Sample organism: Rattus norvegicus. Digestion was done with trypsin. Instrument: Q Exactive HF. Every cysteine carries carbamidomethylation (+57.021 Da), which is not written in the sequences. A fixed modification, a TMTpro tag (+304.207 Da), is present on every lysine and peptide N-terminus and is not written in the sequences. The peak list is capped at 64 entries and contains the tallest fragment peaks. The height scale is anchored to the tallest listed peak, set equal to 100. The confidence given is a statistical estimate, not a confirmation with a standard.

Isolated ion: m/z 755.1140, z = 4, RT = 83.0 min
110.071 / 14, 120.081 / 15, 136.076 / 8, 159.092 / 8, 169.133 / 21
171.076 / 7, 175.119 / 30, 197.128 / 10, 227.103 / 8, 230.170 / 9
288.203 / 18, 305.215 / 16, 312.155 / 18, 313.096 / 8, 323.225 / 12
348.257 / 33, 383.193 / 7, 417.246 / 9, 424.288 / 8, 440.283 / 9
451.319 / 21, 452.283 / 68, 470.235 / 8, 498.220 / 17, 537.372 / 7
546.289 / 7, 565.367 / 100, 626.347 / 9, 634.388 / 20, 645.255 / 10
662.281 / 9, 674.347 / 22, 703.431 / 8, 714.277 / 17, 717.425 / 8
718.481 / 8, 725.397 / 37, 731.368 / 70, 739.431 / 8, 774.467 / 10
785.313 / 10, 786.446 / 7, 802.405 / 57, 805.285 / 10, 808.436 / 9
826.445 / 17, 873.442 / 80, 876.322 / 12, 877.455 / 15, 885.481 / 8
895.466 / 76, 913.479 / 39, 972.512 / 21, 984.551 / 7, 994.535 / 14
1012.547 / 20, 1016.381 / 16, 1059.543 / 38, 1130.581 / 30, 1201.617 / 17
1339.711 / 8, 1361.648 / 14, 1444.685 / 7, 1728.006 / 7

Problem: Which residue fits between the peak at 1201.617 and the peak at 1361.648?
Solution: The observed gap, 160.031, agrees with the residue mass of cysteine (C) with carbamidomethylation, 160.031.

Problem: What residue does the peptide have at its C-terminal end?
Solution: Arginine, i.e. R.

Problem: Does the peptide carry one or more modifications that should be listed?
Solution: Yes, this peptide has oxidation on M12.

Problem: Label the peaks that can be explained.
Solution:
565.37,b2+
873.44,y9+
895.47,b5-H2O+
731.37,y7+
452.28,b1+
802.41,y8+
913.48,b5+
1059.54,y11+
725.40,b3+
175.12,y1+
1130.58,y12+
674.35,y6+
169.13,int VP-CO
972.51,y10+
1012.55,b6+
288.20,y2+
312.16,int PVD
1201.62,y13+
498.22,int PVDAD
826.45,b4+
305.22,intact tag
120.08,F immonium
994.54,b6-H2O+
1361.65,y14+
645.26,int PVDADM[Oxidation]
197.13,int VP
417.25,y3+
808.44,b4-H2O+
885.48,a5+
424.29,a1+
537.37,a2+
984.55,a6+
546.29,y4+
1444.69,y15-CH4SO+
383.19,int PVDA

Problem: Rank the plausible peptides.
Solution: FICTSVPVDADM[Oxidation]CAASVAAGGAEELR
Assignment confidence: 99%

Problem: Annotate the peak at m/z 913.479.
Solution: It is b5+ at m/z 913.479: the first 5 residues (FICTS), charge 1+.

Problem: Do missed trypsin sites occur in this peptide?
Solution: None were missed.